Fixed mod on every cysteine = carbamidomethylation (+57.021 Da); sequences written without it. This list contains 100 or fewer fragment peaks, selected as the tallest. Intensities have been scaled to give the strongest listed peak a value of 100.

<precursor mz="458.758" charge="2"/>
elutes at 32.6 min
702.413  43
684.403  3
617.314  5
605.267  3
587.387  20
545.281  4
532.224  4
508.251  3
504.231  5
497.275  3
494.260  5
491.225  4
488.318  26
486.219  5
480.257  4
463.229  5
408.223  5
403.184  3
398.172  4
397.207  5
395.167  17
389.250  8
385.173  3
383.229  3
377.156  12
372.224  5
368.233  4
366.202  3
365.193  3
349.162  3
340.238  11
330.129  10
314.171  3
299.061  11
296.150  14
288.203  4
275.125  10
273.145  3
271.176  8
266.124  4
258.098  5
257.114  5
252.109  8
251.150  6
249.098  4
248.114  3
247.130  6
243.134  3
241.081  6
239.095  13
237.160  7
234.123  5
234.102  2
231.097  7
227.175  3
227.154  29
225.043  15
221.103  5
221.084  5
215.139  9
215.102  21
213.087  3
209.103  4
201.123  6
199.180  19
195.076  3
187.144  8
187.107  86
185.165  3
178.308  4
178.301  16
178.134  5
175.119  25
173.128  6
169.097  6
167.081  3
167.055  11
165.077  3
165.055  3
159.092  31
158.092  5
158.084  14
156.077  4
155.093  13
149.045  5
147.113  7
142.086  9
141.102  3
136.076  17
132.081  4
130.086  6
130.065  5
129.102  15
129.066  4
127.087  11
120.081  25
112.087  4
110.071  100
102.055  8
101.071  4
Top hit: DVDVVTIR
Confidence in the match: firm, 99%
Monoisotopic mass: 915.5025 Da
Intensity explained: 28%
Protein match: Isocitrate dehydrogenase [NAD] subunit, mitochondrial (O3P69_011503, A0AAW0T9F0)
Position in protein: 132-139
Observed mass: 915.501 Da
Marked peaks: 175.12 y1, 288.20 y2, 389.25 y3, 488.32 y4, 587.39 y5, 702.41 y6, 215.10 b2, 330.13 b3, 158.09 y1-17, 271.18 y2-17, 372.22 y3-17, 684.40 y6-18, 187.11 a2, 314.17 int. VDV, 112.09 Imm-R-17

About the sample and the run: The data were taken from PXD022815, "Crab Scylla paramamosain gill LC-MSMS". Sample from Scylla paramamosain. Gill proteins extracted with 8 M urea and sonication, cleaned up, separated by SDS-PAGE in five fractions, in-gel trypsin digestion, fractions pooled; C18 nanoLC with 194 min gradient on Orbitrap Fusion Lumos, DDA HCD; MaxQuant LFQ. The sample was digested using trypsin. Setup: Orbitrap Fusion Lumos, HCD.